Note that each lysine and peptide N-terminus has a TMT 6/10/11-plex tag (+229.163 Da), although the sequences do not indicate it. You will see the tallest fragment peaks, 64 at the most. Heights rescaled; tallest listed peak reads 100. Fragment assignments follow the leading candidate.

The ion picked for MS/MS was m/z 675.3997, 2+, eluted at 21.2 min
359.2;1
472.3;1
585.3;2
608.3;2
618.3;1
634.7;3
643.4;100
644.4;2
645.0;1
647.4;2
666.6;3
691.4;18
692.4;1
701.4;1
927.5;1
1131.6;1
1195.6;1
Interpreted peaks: y3 +NQK at 618.3 | precursor-H2O^2+ at 666.6
Best candidate: ELLM[Oxidation]NQK
Confidence: 90%
Modified residues: oxidation on M4
Formula: C53[13C]8H106N12[15N]2O17S
Calculated mass: 1348.7790 Da
Error: +4.3 ppm
Explained intensity: 3%
From protein: Protein FAM107B (FAM107B, Q9H098)
Organism: Homo sapiens
Measured neutral mass: 1348.785 Da
Residues the ladder does not order: E1-M4, N5-K7

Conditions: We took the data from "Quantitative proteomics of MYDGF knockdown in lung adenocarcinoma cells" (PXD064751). The sample derives from Homo sapiens. Peptides were generated by digestion with trypsin. MS instrument: Orbitrap Fusion Lumos | fragmentation: CID. Low-resolution MS/MS; allow 0.5 m/z on fragment masses.